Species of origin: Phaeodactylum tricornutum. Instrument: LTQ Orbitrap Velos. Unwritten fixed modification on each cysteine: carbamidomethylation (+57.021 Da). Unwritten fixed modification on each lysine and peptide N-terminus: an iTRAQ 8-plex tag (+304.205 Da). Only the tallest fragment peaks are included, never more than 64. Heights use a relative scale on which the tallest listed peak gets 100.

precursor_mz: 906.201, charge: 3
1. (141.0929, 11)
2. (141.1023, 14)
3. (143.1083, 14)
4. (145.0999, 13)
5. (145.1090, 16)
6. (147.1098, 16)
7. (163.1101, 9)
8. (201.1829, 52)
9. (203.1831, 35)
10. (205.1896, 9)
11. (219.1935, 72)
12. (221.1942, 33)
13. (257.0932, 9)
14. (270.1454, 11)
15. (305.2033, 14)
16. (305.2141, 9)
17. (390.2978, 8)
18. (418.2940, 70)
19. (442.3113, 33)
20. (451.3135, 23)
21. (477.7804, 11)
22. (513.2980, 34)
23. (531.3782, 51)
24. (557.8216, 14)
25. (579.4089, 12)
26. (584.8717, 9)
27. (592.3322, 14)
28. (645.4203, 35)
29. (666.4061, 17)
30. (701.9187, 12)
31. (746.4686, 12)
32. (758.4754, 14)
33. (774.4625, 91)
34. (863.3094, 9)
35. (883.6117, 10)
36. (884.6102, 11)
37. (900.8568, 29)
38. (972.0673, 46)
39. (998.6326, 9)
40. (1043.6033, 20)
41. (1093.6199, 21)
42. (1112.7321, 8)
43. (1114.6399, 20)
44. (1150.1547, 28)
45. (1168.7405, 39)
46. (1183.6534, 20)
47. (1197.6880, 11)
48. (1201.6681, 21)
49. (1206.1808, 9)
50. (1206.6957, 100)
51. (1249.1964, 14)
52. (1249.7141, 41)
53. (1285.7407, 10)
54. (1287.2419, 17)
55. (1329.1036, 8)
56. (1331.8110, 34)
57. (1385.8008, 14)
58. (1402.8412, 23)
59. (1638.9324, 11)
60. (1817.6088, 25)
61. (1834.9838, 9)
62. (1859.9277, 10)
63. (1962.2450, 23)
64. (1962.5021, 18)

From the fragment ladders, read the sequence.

Neutral mass 2715.581 Da (precursor m/z 906.201, 3+).

y ions read from the C-terminal end; the starting point is water plus a proton (19.018):
y1 451.3135: +432.2957 = K(+304.21)
y2 883.6117: +432.2982 = K(+304.21)
y3 998.6326: +115.0209 = D
y5 1168.7405: +170.1079 = a gap (could be A + V, or G + L/I, in either order)
y6 1331.8110: +163.0705 = Y
y7 1402.8412: +71.0302 = A
From: last y ion; to: whole peptide (MH+); difference: 1313.75 = a gap (residues unknown)

b series, N-terminal end first, starting from the mass of a proton (1.007):
b1 418.2940: +417.2867 = L/I with the terminal +304.21
b2 531.3782: +113.0842 = L/I
b3 645.4203: +114.0421 = N
b4 774.4625: +129.0422 = E
b? 1043.6033: +269.1408 = a gap (residues unknown)
b? 1114.6399: +71.0366 = A
b? 1201.6681: +87.0282 = S
b? 1385.8008: +184.1327 = a gap (could be A + L/I, in either order)

Between the cleavages of b 1201.6681 and y 1402.8412, by the precursor mass: 113.09 = L/I

Putting the steps together: LLNE[gap 269.1408]ASLAY[gap 170.1079]DKK. This is not a full sequence. Each L may be isoleucine.

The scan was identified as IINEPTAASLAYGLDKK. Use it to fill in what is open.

269.1408 = PTA (calculated 269.138)
170.1079 = GL (calculated 170.106)
Calculated mass 2715.594 Da; observed 2715.581 Da.

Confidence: 0.99
Fragment matches:
270.1454,internal PTA
305.2141,whole tag
390.2978,a(1)
418.2940,b(1)
442.3113,y(2)++
451.3135,y(1)
531.3782,b(2)
584.8717,y(5)++
645.4203,b(3)
666.4061,y(6)++
701.9187,y(7)++
746.4686,a(4)
758.4754,y(8)++
774.4625,b(4)
883.6117,y(2)
884.6102,y(2) isotope
972.0673,y(13)++
998.6326,y(3)
1043.6033,b(7)
1093.6199,y(15)++
1114.6399,b(8)
1150.1547,y(16)++
1168.7405,y(5)
1183.6534,b(9)-H2O
1201.6681,b(9)
1331.8110,y(6)
1385.8008,b(11)
1402.8412,y(7)